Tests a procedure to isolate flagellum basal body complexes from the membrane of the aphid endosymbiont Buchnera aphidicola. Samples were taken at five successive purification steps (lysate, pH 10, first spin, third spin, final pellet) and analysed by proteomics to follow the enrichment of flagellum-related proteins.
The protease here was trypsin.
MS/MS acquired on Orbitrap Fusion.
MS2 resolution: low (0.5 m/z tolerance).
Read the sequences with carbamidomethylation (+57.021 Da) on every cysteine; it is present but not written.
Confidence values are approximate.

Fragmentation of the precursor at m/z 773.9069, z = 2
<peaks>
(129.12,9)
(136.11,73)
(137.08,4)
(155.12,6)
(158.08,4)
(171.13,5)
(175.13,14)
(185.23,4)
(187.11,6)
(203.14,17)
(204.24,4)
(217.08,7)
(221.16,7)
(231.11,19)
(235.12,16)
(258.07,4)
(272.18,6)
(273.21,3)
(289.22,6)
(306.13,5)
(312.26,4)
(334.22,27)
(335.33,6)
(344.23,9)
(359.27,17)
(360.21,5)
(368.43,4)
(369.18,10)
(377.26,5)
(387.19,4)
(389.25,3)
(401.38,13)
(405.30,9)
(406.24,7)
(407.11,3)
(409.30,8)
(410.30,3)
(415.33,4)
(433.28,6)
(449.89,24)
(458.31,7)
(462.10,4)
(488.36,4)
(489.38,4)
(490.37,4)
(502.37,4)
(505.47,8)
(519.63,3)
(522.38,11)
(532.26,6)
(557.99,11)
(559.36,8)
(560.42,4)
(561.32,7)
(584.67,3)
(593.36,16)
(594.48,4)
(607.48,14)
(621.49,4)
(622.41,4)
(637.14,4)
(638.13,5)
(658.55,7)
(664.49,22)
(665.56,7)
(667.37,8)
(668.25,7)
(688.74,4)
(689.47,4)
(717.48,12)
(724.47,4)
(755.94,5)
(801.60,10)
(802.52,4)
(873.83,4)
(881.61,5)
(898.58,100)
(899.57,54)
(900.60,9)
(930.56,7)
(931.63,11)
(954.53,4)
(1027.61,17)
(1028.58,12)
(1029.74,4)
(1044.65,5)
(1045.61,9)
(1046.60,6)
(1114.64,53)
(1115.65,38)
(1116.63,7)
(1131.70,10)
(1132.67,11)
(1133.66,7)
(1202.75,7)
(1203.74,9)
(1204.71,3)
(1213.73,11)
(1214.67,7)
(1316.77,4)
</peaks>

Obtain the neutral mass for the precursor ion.
1545.799 Da = 2 × (m/z − 1.00728).

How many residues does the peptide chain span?
The peptide is 14 residues long.

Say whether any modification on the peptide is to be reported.
Negative.

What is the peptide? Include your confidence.
1. LGYVSEPHAAIAYR	near certain, 99%

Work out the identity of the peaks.
136.11 [immonium Y] | 158.08 [y1-NH3] | 171.13 [b2] | 175.13 [y1] | 334.22 [b3] | 401.38 [y7++] | 405.30 [a4] | 409.30 [y3] | 415.33 [b4-H2O] | 433.28 [b4] | 449.89 [y8++] | 502.37 [b5-H2O] | 505.47 [y9-H2O++ or y4-NH3] | 522.38 [y4] | 557.99 [y10++] | 593.36 [y5] | 594.48 [y5 M+1] | 607.48 [y11++] | 621.49 [a6] | 664.49 [y6] | 665.56 [y6 M+1] | 717.48 [y13++] | 801.60 [y7] | 802.52 [y7 M+1] | 881.61 [y8-NH3] | 898.58 [y8] | 899.57 [y8 M+1] | 954.53 [b9] | 1027.61 [y9] | 1028.58 [y9 M+1] | 1114.64 [y10] | 1115.65 [y10 M+1] | 1213.73 [y11] | 1214.67 [y11 M+1]